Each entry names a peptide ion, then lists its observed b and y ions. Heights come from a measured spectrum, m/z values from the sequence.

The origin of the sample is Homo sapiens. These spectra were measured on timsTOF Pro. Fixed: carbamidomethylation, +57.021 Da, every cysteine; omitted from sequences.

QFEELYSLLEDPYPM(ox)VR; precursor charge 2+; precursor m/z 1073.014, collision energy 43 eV
405.177 <880> <b3>,
518.276 <643> <y4>,
534.219 <267> <b4>,
647.304 <999> <b5>,
778.392 <673> <y6>,
810.367 <247> <b6>,
893.419 <336> <y7>,
897.399 <356> <b7>,
1010.483 <228> <b8>,
1022.461 <732> <y8>,
1123.567 <317> <b9>,
1135.545 <534> <y9>,
1248.629 <554> <y10>,
1252.610 <336> <b10>,
1335.661 <317> <y11>,
1367.637 <435> <b11>

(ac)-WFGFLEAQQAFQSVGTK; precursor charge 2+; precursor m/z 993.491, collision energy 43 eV
305.182 <469> <y3>,
376.166 <707> <b2>,
404.250 <248> <y4>,
433.187 <787> <b3>,
491.282 <486> <y5>,
580.255 <796> <b4>,
619.341 <999> <y6>,
693.340 <787> <b5>,
766.409 <292> <y7>,
822.382 <442> <b6>,
837.446 <813> <y8>,
965.505 <442> <y9>,
1093.564 <362> <y10>,
1149.536 <433> <b9>,
1164.601 <97> <y11>,
1293.643 <248> <y12>,
1367.642 <239> <b11>

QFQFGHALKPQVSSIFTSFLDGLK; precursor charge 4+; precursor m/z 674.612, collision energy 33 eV
260.197 <118> <y2>,
276.134 <207> <b2>,
317.218 <474> <y3>,
404.193 <414> <b3>,
432.245 <836> <y4>,
440.742 <407> <y8²⁺>,
514.277 <118> <y9²⁺>,
545.329 <799> <y5>,
551.261 <429> <b4>,
608.283 <74> <b5>,
691.372 <326> <b12²⁺>,
692.398 <777> <y6>,
707.385 <562> <y13²⁺>,
771.414 <444> <y14²⁺>,
778.404 <674> <b14²⁺>,
779.430 <999> <y7>,
816.379 <348> <b7>,
834.946 <422> <b15²⁺>,
880.477 <659> <y8>,
908.481 <444> <b16²⁺>,
929.463 <444> <b8>,
976.049 <311> <y18²⁺>,
1027.546 <584> <y9>,
1057.558 <377> <b9>,
1076.055 <503> <b19²⁺>,
1140.630 <81> <y10>,
1146.623 <614> <y21²⁺>,
1227.662 <348> <y11>,
1314.694 <178> <y12>

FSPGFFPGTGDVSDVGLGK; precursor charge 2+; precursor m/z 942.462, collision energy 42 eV
204.134 <477> <y2>,
374.240 <716> <y4>,
389.182 <610> <b4>,
473.308 <248> <y5>,
536.250 <398> <b5>,
588.335 <292> <y6>,
675.367 <530> <y7>,
683.319 <999> <b6>,
774.436 <734> <y8>,
780.372 <362> <b7>,
946.484 <371> <y10>,
1047.532 <203> <y11>,
1104.553 <203> <y12>,
1201.606 <195> <y13>,
1296.589 <186> <b13>,
1348.674 <345> <y14>,
1567.706 <256> <b16>

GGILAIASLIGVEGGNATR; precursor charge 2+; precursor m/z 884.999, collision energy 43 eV
228.134 <291> <b3>,
341.218 <161> <b4>,
347.204 <217> <y3>,
412.255 <627> <b5>,
461.247 <294> <y4>,
518.268 <130> <y5>,
525.340 <305> <b6>,
575.290 <330> <y6>,
596.377 <473> <b7>,
683.409 <182> <b8>,
704.332 <365> <y7>,
796.493 <333> <b9>,
803.401 <214> <y8>,
860.422 <999> <y9>,
909.577 <235> <b10>,
973.506 <417> <y10>,
1065.667 <301> <b12>,
1086.590 <98> <y11>,
1173.622 <119> <y12>,
1244.659 <144> <y13>,
1357.743 <154> <y14>,
1428.781 <126> <y15>

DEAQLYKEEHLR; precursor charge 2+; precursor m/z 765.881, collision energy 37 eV
245.077 <631> <b2>,
316.114 <131> <b3>,
425.262 <342> <y3>,
444.173 <644> <b4>,
554.305 <999> <y4>,
557.257 <855> <b5>,
683.347 <710> <y5>,
811.442 <802> <y6>,
974.505 <342> <y7>,
977.457 <381> <b8>,
1087.589 <460> <y8>,
1215.648 <473> <y9>

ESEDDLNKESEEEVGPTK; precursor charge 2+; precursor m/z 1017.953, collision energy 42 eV
248.160 <731> <y2>,
345.213 <671> <y3>,
402.235 <626> <y4>,
501.303 <999> <y5>,
576.178 <910> <b5>,
630.346 <820> <y6>,
689.262 <984> <b6>,
759.388 <388> <y7>,
803.305 <179> <b7>,
975.463 <328> <y9>,
1104.505 <164> <y10>,
1232.600 <298> <y11>,
1405.560 <731> <b12>

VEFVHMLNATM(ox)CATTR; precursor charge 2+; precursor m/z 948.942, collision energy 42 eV
376.187 <584> <b3>,
448.251 <462> <y4>,
475.255 <999> <b4>,
608.282 <584> <y5>,
612.314 <556> <b5>,
743.354 <716> <b6>,
755.317 <358> <y6>,
856.365 <311> <y7>,
856.439 <820> <b7>,
927.402 <415> <y8>,
1041.445 <415> <y9>,
1154.529 <396> <y10>

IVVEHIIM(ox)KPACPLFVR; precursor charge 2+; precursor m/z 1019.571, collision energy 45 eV
213.160 <408> <b2>,
274.187 <394> <y2>,
312.228 <654> <b3>,
534.340 <302> <y4>,
578.330 <999> <b5>,
631.393 <302> <y5>,
691.414 <936> <b6>,
791.423 <302> <y6>,
804.498 <77> <b7>,
862.460 <141> <y7>,
951.533 <176> <b8>,
959.513 <387> <y8>,
1079.628 <141> <b9>,
1087.608 <155> <y9>,
1176.681 <394> <b10>,
1234.644 <169> <y10>,
1347.728 <352> <y11>

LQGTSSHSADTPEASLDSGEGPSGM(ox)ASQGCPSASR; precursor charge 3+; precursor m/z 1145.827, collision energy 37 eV
333.188 <605> <y3>,
517.273 <736> <y5>,
733.312 <276> <y15²⁺>,
734.325 <618> <y7>,
735.329 <315> <b15²⁺>,
826.344 <762> <y17²⁺>,
862.384 <657> <y8>,
869.860 <762> <y18²⁺>,
892.900 <828> <b18²⁺>,
927.373 <697> <y19²⁺>,
984.438 <723> <b10>,
985.932 <592> <b20²⁺>,
1020.453 <526> <y10>,
1062.950 <999> <y22²⁺>,
1175.997 <565> <y24²⁺>,
1208.514 <302> <b25²⁺>,
1380.089 <894> <b29²⁺>

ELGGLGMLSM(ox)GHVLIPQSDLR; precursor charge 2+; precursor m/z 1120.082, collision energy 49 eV
357.177 <400> <b4>,
403.230 <554> <y3>,
490.262 <200> <y4>,
527.282 <790> <b6>,
618.321 <699> <y5>,
658.323 <300> <b7>,
715.373 <999> <y6>,
771.407 <636> <b8>,
828.457 <681> <y7>,
941.541 <472> <y8>,
1005.474 <563> <b10>,
1040.610 <345> <y9>,
1524.791 <345> <b15>